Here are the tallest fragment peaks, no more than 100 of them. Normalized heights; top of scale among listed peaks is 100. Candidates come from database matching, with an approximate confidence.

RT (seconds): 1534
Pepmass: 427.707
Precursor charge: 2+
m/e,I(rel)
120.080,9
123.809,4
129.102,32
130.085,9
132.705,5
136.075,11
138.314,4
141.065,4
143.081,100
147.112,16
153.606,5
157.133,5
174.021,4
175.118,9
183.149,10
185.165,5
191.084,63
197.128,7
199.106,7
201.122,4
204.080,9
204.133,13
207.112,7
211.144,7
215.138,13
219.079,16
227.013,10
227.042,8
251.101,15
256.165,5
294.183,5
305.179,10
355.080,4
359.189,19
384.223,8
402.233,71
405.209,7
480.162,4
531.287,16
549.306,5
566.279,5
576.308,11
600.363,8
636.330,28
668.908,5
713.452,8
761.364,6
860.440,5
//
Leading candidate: SMSFPTGK, probability 99%
Modified residues: none
Elemental formula: C37H59N9O12S
Monoisotopic mass: 853.4004 Da
Explained intensity: 47%
Bonds covered: 6 of 7
Protein match: Exosome complex component 10 (EXOSC10, Q01780)
Organism: Homo sapiens
Observed mass: 853.399 Da
Residues whose order the peaks leave open: S1-M2
Peaks accounted for: Imm-F (120.08), y1-H2O (129.10), y1-NH3 (130.09), y1 (147.11), a2 (191.08), int. PT (199.11), y2 (204.13), b2 (219.08), y3 (305.18), y4-H2O (384.22), y4 (402.23), y5-H2O (531.29), y5 (549.31), y6 (636.33)

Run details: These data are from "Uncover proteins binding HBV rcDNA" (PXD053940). Source organism: Homo sapiens. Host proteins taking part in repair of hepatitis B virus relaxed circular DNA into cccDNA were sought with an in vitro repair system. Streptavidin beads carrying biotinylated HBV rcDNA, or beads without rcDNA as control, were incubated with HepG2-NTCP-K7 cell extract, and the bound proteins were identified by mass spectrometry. The sample: strain: HepG2-NTCP-K7; material: cell extract; time: 5 min; extract: streptavidin bead pull-down, urea elution. The peptides come from proteins digested with trypsin. Instrument used: Orbitrap Exploris 480. Fragmentation used: HCD.